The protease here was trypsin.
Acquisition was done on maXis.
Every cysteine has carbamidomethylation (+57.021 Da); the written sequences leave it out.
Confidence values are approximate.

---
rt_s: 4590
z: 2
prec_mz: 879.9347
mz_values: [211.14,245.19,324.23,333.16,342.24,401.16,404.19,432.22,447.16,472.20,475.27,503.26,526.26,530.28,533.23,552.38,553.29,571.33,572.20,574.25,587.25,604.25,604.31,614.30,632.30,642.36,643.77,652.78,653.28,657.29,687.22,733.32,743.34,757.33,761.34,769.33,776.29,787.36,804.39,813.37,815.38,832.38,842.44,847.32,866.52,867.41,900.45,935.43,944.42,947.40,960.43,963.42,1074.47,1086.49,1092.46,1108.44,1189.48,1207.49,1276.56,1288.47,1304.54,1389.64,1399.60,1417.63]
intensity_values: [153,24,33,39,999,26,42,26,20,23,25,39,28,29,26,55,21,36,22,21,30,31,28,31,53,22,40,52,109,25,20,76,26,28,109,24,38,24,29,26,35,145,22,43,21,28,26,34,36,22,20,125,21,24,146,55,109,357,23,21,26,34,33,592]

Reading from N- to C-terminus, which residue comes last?
Leucine or isoleucine, symbol L/I.

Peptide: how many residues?
Residues: 17.

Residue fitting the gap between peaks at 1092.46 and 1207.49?
The peaks are 115.03 apart, matching aspartate (D) with residue mass 115.03.

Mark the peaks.
245.19: y2 +IL | 342.24: y3 +P | 552.38: y5 +PI | 432.22: b5 | 503.26: b6 +A | 632.30: b7 +E | 761.34: b8 +E | 832.38: b9 +A | 963.42: b10 +M | 1092.46: b11 +E | 1207.49: b12 +D | 1304.54: b13 +P | 1417.63: b14 +I | 324.23: y3-H2O | 614.30: b7-H2O | 743.34: b8-H2O | 1189.48: b12-H2O | 1399.60: b14-H2O | 475.27: a6 | 604.31: a7 | 804.39: a9 | 935.43: a10 | 1389.64: a14 | 211.14: internal-PI | 333.16: internal-GGFA | 447.16: internal-AMED

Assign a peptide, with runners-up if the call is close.
VGGFAAEEAMEDPIPIL [near certain, 99%]

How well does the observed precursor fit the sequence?
Theoretical m/z 879.9346; mass error +0.1 ppm.

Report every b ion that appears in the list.
b5, b6, b7, b8, b9, b10, b11, b12, b13 and b14.

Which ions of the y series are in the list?
y2, y3 and y5.

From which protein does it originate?
Chaperone protein ClpC2, chloroplastic (CLPC2, Q9SXJ7), residues 936 to 952 (not unique: other genes encoding it, 3).